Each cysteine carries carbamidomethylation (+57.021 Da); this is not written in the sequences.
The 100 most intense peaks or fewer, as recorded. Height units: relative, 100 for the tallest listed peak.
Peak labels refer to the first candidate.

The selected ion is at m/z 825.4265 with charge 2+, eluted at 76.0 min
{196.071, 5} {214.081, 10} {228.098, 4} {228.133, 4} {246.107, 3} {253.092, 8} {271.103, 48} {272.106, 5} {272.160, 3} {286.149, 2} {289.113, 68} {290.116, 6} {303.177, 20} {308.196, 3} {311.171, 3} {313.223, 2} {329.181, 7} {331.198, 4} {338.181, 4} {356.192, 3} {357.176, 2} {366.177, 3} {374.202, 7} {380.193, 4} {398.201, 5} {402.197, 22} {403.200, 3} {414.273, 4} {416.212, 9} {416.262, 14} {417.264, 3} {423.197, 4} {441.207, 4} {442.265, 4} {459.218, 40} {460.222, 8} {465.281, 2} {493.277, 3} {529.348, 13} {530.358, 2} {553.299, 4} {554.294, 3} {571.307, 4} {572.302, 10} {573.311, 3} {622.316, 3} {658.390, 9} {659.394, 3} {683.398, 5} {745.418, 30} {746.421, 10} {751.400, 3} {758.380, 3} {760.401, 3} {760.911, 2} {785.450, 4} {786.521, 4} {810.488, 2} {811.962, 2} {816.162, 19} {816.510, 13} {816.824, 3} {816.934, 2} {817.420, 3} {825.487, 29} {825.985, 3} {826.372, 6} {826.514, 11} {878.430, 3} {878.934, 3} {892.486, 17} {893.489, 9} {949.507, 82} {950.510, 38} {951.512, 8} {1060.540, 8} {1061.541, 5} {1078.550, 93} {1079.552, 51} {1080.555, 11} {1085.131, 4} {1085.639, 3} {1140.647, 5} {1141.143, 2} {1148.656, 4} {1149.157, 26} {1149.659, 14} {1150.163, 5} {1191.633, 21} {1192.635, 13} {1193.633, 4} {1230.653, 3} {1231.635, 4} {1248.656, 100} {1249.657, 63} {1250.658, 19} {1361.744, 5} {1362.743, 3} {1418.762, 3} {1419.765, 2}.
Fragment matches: 214.08 b2-H2O, 228.13 int GIG, 271.10 b3-H2O, 272.11 b3-H2O iso1, 272.16 int TGI, 286.15 y2-NH3, 289.11 b3, 290.12 b3 iso1, 303.18 y2, 329.18 int TGIG, 357.18 int GIEG, 374.20 a4, 402.20 b4, 403.20 b4 iso1, 416.26 y3, 417.26 y3 iso1, 441.21 b5-H2O, 459.22 b5, 460.22 b5 iso1, 529.35 y4, 554.29 b6-H2O, 572.30 b6, 573.31 b6 iso1, 658.39 y5, 659.39 y5 iso1, 745.42 y6, 746.42 y6 iso1, 751.40 y14-H2O^2, 760.40 y14^2, 892.49 y7, 893.49 y7 iso1, 949.51 y8, 950.51 y8 iso1, 951.51 y8 iso2, 1060.54 y9-H2O, 1061.54 y9-H2O iso1, 1078.55 y9, 1079.55 y9 iso1, 1080.56 y9 iso2, 1191.63 y10, 1192.64 y10 iso1, 1193.63 y10 iso2, 1230.65 y11-H2O, 1231.64 y11-NH3, 1248.66 y11, 1249.66 y11 iso1, 1250.66 y11 iso2, 1361.74 y12, 1362.74 y12 iso1, 1418.76 y13, 1419.77 y13 iso1
Peptide call: (carb)-STGIGIEGFSELIQR - 0.99
Molecular formula: C71H116N20O25
Calculated mass: 1648.8420 Da
Mass error: -2.2 ppm
Intensity explained: 77%
Bond coverage: 13 of 14

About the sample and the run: The analysed material came from Homo sapiens. Sample details: strain: BT-474; material: cultured breast cancer cells; extract: full proteome, hydrophilic strong anion exchange fractionation; fraction: 9. The protein sample was treated with trypsin for digestion. Fragmentation = HCD.